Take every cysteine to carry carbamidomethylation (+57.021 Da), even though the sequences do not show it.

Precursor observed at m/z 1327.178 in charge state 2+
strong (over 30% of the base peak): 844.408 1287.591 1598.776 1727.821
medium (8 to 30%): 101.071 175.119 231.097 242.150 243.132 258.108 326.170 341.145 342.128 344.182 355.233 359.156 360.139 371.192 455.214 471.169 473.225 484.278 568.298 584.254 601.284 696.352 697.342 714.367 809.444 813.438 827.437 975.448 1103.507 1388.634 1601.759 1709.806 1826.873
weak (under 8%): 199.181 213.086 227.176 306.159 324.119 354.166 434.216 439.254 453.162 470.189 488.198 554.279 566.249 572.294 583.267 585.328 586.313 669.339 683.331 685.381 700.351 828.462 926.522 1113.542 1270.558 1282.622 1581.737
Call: LLQETELVEPLTPSGAMPNQAQMR, 0.99
Formula: C113H189N31O38S2; Calculated monoisotopic mass: 2652.3251 Da; Intensity explained: 77%; Cleavages seen: 16 of 23; Organism: Homo sapiens; Residues whose order the peaks leave open: P10-L11, P13-S14, G15-A16, P18-A21
Peaks accounted for:
- imm Q, 101.07
- y1, 175.12
- a2, 199.18
- ET-18 internal, 213.09
- b2, 227.18
- ET internal, 231.10
- LQ internal, 242.15
- EL internal, 243.13
- QE internal, 258.11
- y2, 306.16
- VEP internal, 326.17
- QET-18 internal, 341.15
- ETE-18 internal, 342.13
- TEL internal, 344.18
- b3, 355.23
- QET internal, 359.16
- ETE internal, 360.14
- LQE internal, 371.19
- y3, 434.22
- LVEP internal, 439.25
- ETEL internal, 473.23
- b4, 484.28
- QETE internal, 488.20
- b5-17, 568.30
- b5, 585.33
- b6-18, 696.35
- b6-17, 697.34
- b6, 714.37
- b7-18, 809.44
- y7, 844.41
- b8, 926.52
- y8, 975.45
- y10, 1103.51
- y12-17, 1270.56
- y12, 1287.59
- y13, 1388.63
- y15-17, 1581.74
- y15, 1598.78
- y16-18, 1709.81
- y16, 1727.82
- y17, 1826.87

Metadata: The origin of the sample is Homo sapiens. Experimental condition: material: breast tumour tissue (FFPE) spiked with super-SILAC mix. For digestion, trypsin was used. The peptide ions were fragmented by HCD.